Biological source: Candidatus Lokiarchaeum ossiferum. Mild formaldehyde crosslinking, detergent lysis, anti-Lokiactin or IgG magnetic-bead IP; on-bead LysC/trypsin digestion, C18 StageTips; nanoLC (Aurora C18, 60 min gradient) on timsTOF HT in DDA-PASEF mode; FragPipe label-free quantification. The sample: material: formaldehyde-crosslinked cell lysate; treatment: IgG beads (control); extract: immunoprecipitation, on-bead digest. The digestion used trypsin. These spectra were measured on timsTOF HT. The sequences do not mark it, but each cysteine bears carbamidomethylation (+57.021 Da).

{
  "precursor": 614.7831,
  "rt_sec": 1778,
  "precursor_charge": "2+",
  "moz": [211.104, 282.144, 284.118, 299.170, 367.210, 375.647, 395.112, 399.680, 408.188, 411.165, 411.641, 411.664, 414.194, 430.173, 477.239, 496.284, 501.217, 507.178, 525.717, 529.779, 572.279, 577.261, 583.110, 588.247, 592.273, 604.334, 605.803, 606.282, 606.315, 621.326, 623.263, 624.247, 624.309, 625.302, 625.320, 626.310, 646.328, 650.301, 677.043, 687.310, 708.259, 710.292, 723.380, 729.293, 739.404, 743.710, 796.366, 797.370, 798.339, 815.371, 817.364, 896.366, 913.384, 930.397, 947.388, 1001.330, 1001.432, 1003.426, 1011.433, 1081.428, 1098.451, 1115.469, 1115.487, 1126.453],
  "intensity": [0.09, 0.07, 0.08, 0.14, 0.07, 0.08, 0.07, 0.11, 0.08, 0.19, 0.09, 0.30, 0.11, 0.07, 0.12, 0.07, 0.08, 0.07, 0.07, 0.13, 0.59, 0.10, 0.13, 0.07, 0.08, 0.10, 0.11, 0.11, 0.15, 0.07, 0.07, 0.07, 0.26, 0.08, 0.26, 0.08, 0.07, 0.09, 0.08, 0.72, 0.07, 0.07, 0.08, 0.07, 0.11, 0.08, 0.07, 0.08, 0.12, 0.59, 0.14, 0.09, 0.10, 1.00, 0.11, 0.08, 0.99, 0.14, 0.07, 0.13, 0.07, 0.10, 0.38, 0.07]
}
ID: LNADQDSFYR
Reliability: 99%
Not ruled out: none in contention
Mods: none
Chemical formula: C53H77N15O19
Monoisotopic mass: 1227.5520 Da
Precursor mass error: -0.3 ppm
Matched intensity: 49%
From protein: Aminopeptidase (NEF87_002582, A0ABY6HVA7)
Residues: 509-518
Peaks accounted for: {"211.104": "b2-NH3", "282.144": "b3-NH3", "299.170": "b3", "399.680": "y6-NH3^2", "408.188": "y6^2", "414.194": "b4", "501.217": "y8^2", "572.279": "y4", "687.310": "y5", "797.370": "y6-H2O", "798.339": "y6-NH3", "815.371": "y6", "913.384": "y7-NH3", "930.397": "y7", "1001.432": "y8", "1098.451": "y9-NH3", "1115.469": "y9"}